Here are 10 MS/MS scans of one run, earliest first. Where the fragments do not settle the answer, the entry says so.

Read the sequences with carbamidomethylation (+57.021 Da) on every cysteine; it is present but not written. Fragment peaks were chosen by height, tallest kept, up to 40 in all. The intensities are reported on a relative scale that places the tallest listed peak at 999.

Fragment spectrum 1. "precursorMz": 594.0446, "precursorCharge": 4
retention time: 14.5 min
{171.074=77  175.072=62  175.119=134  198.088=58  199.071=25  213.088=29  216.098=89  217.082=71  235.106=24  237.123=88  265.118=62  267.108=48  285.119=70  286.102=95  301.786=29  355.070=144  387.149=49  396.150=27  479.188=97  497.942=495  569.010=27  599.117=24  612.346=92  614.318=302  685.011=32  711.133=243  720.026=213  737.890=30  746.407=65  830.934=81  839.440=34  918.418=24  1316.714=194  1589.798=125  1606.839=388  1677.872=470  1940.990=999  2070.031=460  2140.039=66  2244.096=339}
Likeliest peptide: GASSETYAN(deam)GTPSRPQRPTAPAR
Posterior probability: 0.90
Formula: C98H157N33O36
Protein: MAP kinase kinase kinase (SMACR_02801, A0A8S9A2N4)
Order not fixed by the main ion series: G1-S3, S4-T6, G10-R17, P18-A22
Fragment annotation: y14^3 (497.942); y16 (1677.872); y15 (1606.839); y17^3 (614.318); y20^3 (720.026); y12-17 (1316.714); y1 (175.119); y15-17 (1589.798); y6 (612.346); b3 (216.098); int TY-28 (237.123); y16-17^2 (830.934); int SE (217.082); b4-18 (285.119); y20-18 (2140.039); y14^2 (746.407); int TY (265.118); int SS (175.072); b3-18 (198.088); y16^2 (839.440); y14-17^2 (737.890); int SE-18 (199.071); int YA (235.106)

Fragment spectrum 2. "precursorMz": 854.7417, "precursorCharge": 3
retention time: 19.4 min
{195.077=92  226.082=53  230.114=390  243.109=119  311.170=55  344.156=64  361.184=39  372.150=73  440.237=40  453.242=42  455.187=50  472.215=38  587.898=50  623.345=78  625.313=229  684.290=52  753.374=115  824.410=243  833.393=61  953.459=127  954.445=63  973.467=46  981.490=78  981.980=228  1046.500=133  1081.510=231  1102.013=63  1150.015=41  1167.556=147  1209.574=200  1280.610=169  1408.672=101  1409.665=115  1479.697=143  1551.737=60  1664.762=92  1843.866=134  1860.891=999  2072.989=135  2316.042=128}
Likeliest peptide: TQNQETPVNAAQAQQQ(deam)AQGQQHR
Posterior probability: 0.95
Formula: C102H164N38O40
Protein: Trehalose-6-phosphate phosphatase (SMACR_07606, A0A8S9A197)
Order not fixed by the main ion series: T1-Q2, P7-V8, N9-A10, G19-Q20, Q21-R23
Fragment annotation: y17 (1860.891); b2 (230.114); y7 (824.410); y9 (1081.510); y5 (625.313); y10 (1209.574); y11 (1280.610); y13 (1479.697); y19-18 (2072.989); y17-17 (1843.866); y21-17 (2316.042); y8 (953.459); int QN (243.109); y12 M+1 (1409.665); y6 (753.374); y12 (1408.672); y15 (1664.762); y18^2 (981.490); int NQE (372.150); b3 (344.156); int PVN (311.170); b6-18 (684.290); b4-17 (455.187); int PVNAA (453.242); y3 (440.237); b4 (472.215)

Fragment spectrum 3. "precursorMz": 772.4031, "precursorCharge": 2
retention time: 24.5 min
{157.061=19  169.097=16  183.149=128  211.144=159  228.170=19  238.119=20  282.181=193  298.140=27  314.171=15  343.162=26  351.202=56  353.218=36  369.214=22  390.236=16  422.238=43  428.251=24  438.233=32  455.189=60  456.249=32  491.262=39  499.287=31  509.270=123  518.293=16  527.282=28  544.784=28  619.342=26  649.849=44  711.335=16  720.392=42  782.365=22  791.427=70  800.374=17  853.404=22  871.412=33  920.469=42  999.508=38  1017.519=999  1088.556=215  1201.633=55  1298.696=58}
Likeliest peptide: SSAPLAPEATTQTAAK
Posterior probability: 0.99
Formula: C65H110N18O25
Protein: Tryptophan--tRNA ligase, mitochondrial (SMACR_08087, A0A8S8ZQX3)
Peptide ends: one end was not made by the enzyme
Order not fixed by the main ion series: S1-A3, T13-K16
Fragment annotation: y10 (1017.519); y11 (1088.556); int APL (282.181); int PL (211.144); int PL-28 (183.149); y10^2 (509.270); y8 (791.427); y13 (1298.696); y12 (1201.633); y13^2 (649.849); y9 (920.469); y7 (720.392); y10-18 (999.508); int APLA (353.218); b5 (456.249); b5-18 (438.233); a6 (499.287); b6 (527.282); y11^2 (544.784); int APE (298.140); y6 (619.342); b4 (343.162); a5 (428.251); int SAPL (369.214); b2-18 (157.061); y4 (390.236); y5 (518.293); int AP (169.097)

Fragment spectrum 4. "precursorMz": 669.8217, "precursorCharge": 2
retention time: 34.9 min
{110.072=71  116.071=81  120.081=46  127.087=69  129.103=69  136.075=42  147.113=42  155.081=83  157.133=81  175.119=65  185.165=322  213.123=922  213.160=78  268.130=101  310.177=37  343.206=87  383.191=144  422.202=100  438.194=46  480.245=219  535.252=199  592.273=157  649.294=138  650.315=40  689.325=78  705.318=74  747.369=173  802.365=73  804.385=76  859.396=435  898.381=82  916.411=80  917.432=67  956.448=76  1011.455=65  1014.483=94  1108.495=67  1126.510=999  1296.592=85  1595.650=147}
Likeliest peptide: IVN(deam)GEDSEALYK
Posterior probability: 0.55
Fragment annotation: a2 (185.165); b9-18 (898.381); b2 (213.160); y1-18 (129.103); y9 (1011.455); Imm-Y (136.075); y1 (147.113); y2 (310.177)

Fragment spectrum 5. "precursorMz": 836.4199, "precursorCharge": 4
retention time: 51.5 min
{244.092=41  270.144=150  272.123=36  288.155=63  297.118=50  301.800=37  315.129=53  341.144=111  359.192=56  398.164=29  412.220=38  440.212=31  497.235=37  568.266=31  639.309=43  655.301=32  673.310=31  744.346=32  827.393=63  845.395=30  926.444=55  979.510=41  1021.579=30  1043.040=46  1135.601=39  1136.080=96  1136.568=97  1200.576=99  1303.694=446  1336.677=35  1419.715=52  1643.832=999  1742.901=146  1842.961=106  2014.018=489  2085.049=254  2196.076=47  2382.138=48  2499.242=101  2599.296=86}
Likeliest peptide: TSVAAN(deam)GAATVEGQAGDVVPQDPEKQKEELFR
Posterior probability: 0.85
Formula: C142H228N40O53
Protein: Thioredoxin domain-containing protein (SMACR_08463, A0A8S8ZHC2)
Order not fixed by the main ion series: T1-V3, A5-A8, V11-Q14, G16-V18, P20-D22, P23-R32
Fragment annotation: y13 (1643.832); y17 (2014.018); y10 (1303.694); y18 (2085.049); b3-18 (270.144); y14 (1742.901); int PQD (341.144); y23 (2599.296); b10-18 (827.393); b3 (288.155); b4 (359.192); b11-18 (926.444); int EGQ (315.129); int EGQ-18 (297.118); y21-17 (2382.138); y19-17 (2196.076); y18^2 (1043.040); int QD (244.092); b5-18 (412.220); int GDV (272.123); b8-18 (655.301); b9 (744.346); int VPQD (440.212); b8 (673.310); b10 (845.395)

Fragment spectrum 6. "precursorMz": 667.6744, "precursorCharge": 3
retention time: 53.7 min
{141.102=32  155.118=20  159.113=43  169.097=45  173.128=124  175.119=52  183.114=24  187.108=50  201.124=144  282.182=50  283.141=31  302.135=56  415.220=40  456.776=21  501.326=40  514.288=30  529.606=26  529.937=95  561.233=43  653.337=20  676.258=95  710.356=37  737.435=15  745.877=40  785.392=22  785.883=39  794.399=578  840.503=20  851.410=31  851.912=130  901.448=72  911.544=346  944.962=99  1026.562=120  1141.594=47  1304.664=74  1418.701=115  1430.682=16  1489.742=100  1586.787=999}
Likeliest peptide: LSVDPANYDDAPLEGIRR
Posterior probability: 0.99
Formula: C86H137N25O30
Protein: 5-oxoprolinase (SMACR_03136, A0A8S8ZXX1)
Peptide ends: one end was not made by the enzyme
Order not fixed by the main ion series: L1-S2, P12-E14, G15-R17
Fragment annotation: y14 (1586.787); y8 (911.544); b2 (201.124); a2 (173.128); y9 (1026.562); y12 (1418.701); y13 (1489.742); int PANYDD (676.258); y11 (1304.664); int SVD (302.135); y1 (175.119); b3-18 (282.182); int SV (187.108); y10 (1141.594); int PA (169.097); int SV-28 (159.113); int PANYD (561.233); b4 (415.220); y4 (501.326); int PA-28 (141.102); int PAN (283.141); y15^2 (851.410); b2-18 (183.114); y14-17^2 (785.392); y7 (840.503)

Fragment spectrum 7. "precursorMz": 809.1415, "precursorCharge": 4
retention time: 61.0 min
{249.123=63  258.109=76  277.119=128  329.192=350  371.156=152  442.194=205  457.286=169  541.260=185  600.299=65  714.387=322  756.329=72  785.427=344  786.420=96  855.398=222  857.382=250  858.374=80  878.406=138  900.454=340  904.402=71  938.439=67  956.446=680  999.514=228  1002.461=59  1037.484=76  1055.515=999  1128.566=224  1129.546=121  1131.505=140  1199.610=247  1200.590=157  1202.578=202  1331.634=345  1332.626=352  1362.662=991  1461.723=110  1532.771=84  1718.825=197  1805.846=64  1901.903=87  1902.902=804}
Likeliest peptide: TVEQFHN(deam)VVFEPSGEAVYAEVDAGAEKPGR
Posterior probability: 0.80
Lower-ranked matches: TVEQ(deam)FHNVVFEPSGEAVYAEVDAGAEKPGR, 0.15
Protein: Pirin (SMACR_08247, A0A8S8ZRB2)
Fragment annotation (top candidate): b9 (1055.515); y13 (1362.662); y19 (1902.902); b8 (956.446); b11 M+1 (1332.626); y3 (329.192); b11 (1331.634); y8 (785.427); y9 (900.454); y7 (714.387); b7 (857.382); y12 (1199.610); y10 (999.514); y11 (1128.566); int PSGEA (442.194); b10 (1202.578); y17 (1718.825); int PSGEAV (541.260); y4 (457.286); int EPSG (371.156); b16-17^2 (878.406); int FE (277.119); y14 (1461.723); y15 (1532.771); int EQ (258.109); b8-18 (938.439); y12^2 (600.299); y18 (1805.846); int FE-28 (249.123)

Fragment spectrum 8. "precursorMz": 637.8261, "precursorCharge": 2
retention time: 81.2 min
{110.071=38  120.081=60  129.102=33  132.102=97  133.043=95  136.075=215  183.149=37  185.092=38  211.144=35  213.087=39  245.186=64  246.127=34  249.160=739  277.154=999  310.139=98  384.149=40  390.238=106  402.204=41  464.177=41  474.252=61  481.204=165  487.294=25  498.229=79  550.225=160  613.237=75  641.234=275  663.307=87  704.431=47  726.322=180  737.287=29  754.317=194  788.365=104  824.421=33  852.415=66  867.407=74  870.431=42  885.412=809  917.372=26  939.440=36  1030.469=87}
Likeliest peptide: IYLPPDGNCLL
Posterior probability: 0.99
Formula: C58H91N13O17S
Protein: Phosphoketolase (SMACR_06396, A0A8S8ZI62)
Peptide ends: one end was not made by the enzyme
Order not fixed by the main ion series: I1-Y2, P5-N8
Fragment annotation: b2 (277.154); y8 (885.412); a2 (249.160); int PPDGNC (641.234); Imm-Y (136.075); int PPDGN (481.204); b3 (390.238); y7 (788.365); int PPD (310.139); y1 (132.102); Imm-C(cam) (133.043); b9 (1030.469); y8-18 (867.407); b8-18 (852.415); y2 (245.186); b8 (870.431); int PDGN (384.149); int PD (213.087); int PD-28 (185.092); int LP-28 (183.149); int LP (211.144); b4 (487.294)

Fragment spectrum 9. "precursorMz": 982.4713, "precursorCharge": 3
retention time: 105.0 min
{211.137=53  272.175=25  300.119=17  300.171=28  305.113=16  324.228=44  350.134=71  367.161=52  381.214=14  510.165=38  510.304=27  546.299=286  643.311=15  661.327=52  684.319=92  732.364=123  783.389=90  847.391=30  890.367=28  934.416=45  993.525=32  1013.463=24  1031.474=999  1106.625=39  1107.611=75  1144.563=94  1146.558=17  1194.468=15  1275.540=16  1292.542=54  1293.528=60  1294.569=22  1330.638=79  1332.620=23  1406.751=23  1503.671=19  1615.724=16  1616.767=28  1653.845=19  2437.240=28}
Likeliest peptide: DAYCPPSVTSDVPLLWIPSDAN(deam)GAGVSR
Posterior probability: 0.90
Formula: C129H197N33O44S
Protein: DUF221 domain-containing protein (SMACR_00750, A0A8S8ZVC6)
Order not fixed by the main ion series: D1-Y3, P5-V8, T9-V12, P13-L15, G23-R28
Fragment annotation: y11 (1031.474); y6 (546.299); y8 (732.364); y12 (1144.563); y13 (1330.638); b3 (350.134); b12 (1292.542); y7 (661.327); y10 (934.416); int PLL (324.228); b4 (510.165); y9 (847.391); b8 (890.367); int LW (300.171); int PLLW (510.304); int LW-28 (272.175); y11-18 (1013.463); y16 (1653.845); int PSD (300.119); y7-18 (643.311); int PPSV (381.214)

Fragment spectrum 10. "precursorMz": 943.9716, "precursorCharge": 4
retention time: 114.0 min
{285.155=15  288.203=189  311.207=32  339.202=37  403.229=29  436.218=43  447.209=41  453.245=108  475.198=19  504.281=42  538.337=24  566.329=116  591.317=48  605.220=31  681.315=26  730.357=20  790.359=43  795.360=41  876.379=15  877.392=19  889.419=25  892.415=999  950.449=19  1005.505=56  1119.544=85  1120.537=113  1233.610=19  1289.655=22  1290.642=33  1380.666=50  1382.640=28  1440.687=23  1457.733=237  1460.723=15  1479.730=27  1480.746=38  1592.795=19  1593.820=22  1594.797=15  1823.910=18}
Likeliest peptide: DKFLSPDFTSLEVLTFCGSGIPAGINIPNYDDIR isolated at M+1
Posterior probability: 0.90
Formula: C170H259N41O54S
Protein: Dipeptidyl peptidase 3 (SMACR_04358, A0A8S9A2N1)
Order not fixed by the main ion series: D1-L4, P6-F8, T9-E12, T15-I21, P22-A23, G24-I25, Y30-D31, I33-R34
Fragment annotation: y7 (892.415); y13 (1457.733); y2 (288.203); int PAGINI (566.329); b10-18 (1120.537); int PAGIN (453.245); y9 (1119.544); y8 (1005.505); b12 (1380.666); b5 (591.317); b4 (504.281); y6 (795.360); b28-17^2 (1480.746); int GIPA (339.202); int PNYDD (605.220); y3 (403.229); b13 (1479.730); y5 (681.315); y11 (1289.655); b8 (950.449); b11-18 (1233.610); b14 (1592.795); b16-17 (1823.910); int GIN (285.155)

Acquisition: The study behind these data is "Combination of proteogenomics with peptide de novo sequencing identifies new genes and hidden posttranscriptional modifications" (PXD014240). The biological source of the sample is Sordaria macrospora. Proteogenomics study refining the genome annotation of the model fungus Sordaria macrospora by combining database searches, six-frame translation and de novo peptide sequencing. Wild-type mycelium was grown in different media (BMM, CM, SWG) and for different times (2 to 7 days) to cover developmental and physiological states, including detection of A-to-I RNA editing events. Experimental condition: strain: R19027 (wild type); genotype: wild type; genome: PRJNA391581; material: mycelium; time: 7 days; medium: BMM liquid medium; method: trypsin digestion, pH 8. Protein digestion was performed with trypsin.